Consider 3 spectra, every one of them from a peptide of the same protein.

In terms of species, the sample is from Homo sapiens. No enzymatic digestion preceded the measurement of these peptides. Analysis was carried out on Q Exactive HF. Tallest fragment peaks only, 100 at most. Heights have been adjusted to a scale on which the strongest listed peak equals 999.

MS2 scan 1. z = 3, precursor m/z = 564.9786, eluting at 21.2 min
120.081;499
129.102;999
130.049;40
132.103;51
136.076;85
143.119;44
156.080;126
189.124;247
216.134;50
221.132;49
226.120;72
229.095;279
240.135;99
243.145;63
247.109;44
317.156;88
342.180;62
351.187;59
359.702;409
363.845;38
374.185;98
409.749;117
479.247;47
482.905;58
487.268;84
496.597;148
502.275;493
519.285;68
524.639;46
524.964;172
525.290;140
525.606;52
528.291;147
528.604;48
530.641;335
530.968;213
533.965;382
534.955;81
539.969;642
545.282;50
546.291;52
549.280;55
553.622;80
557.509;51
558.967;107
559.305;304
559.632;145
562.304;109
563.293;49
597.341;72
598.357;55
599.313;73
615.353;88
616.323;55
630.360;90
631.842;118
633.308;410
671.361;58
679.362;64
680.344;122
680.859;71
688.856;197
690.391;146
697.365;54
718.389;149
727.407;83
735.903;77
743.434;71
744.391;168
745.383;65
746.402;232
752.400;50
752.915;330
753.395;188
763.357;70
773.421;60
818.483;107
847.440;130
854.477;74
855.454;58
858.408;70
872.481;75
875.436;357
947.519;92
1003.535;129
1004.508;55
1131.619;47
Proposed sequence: FSRQNIEKKMNKLG (prob. 99%)
What each peak is:
  120.08 immonium F
  502.28 b(8)²⁺
  633.31 b(5)
  875.44 b(7)
  752.92 b(12)²⁺
  559.31 parent-NH3³⁺
  189.12 y(2)
  746.40 b(6)
  688.86 b(11)²⁺
  744.39 b(12)-NH3²⁺
  690.39 y(6)
  847.44 a(7)
  1003.54 b(8)
  680.34 b(11)-NH3²⁺
  631.84 b(10)²⁺
  409.75 y(7)²⁺
  562.30 y(5)
  818.48 y(7)
  558.97 parent-H2O³⁺
  374.19 b(3)-NH3
  947.52 y(8)
  317.16 b(5)²⁺
  487.27 internal-MNKL
  858.41 b(7)-NH3
  773.42 y(13)²⁺
  216.13 y(4)²⁺
  545.28 y(5)-NH3
  1131.62 b(9)

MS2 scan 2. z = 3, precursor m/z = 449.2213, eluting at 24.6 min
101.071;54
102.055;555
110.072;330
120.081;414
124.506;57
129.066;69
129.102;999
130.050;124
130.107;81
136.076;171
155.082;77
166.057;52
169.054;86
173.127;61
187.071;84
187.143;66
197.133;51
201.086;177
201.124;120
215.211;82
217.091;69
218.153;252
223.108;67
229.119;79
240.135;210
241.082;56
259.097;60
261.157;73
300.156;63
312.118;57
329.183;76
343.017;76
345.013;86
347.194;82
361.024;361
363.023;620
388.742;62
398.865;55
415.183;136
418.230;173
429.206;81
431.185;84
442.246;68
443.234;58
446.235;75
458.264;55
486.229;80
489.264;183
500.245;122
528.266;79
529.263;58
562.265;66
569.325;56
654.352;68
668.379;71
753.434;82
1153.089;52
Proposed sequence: VEGEIAEEAAEKA (prob. 99%)
What each peak is:
  102.06 immonium E
  218.15 y(2)
  489.26 y(5)
  418.23 y(4)
  415.18 b(4)
  201.12 a(2)
  347.19 y(3)
  528.27 b(5)
  229.12 b(2)
  329.18 y(3)-H2O

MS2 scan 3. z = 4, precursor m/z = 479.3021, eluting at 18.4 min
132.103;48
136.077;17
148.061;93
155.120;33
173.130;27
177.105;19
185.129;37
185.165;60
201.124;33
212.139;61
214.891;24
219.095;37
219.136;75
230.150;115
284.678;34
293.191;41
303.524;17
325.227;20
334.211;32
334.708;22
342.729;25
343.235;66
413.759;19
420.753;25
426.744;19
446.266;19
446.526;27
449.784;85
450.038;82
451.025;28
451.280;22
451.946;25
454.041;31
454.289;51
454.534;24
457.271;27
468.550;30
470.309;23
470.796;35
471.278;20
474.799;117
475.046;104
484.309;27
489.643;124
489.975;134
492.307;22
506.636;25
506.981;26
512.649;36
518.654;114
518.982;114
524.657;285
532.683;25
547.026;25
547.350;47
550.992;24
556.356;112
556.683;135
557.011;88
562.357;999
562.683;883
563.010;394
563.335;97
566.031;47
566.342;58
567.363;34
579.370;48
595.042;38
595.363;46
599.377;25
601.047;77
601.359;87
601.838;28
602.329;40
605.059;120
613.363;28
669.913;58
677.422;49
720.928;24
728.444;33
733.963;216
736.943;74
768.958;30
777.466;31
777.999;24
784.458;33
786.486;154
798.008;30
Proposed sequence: TKIVSVERREKIKKSL (prob. 99%)
What each peak is:
  562.36 y(14)³⁺
  524.66 y(13)³⁺
  786.49 y(13)²⁺
  605.06 y(15)³⁺
  474.80 parent-H2O⁴⁺
  230.15 b(2)
  475.05 parent-NH3⁴⁺
  219.14 y(2)
  736.94 y(12)²⁺
  343.24 b(3)
  212.14 b(2)-H2O
  454.29 y(15)⁴⁺ M+1
  579.37 y(9)²⁺
  132.10 y(1)
  566.03 b(14)³⁺
  595.04 b(15)³⁺
  728.44 y(12)-NH3²⁺
  201.12 y(2)-H2O
  454.04 y(15)⁴⁺
  777.47 y(13)-H2O²⁺
  457.27 b(8)²⁺
  325.23 b(3)-H2O

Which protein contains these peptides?
Caveolae-associated protein 2 (CAVIN2, O95810).

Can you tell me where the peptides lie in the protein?
FSRQNIEKKMNKLG (246-259), TKIVSVERREKIKKSL (260-275), VEGEIAEEAAEKA (347-359).

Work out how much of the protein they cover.
43 of its 425 residues (10%).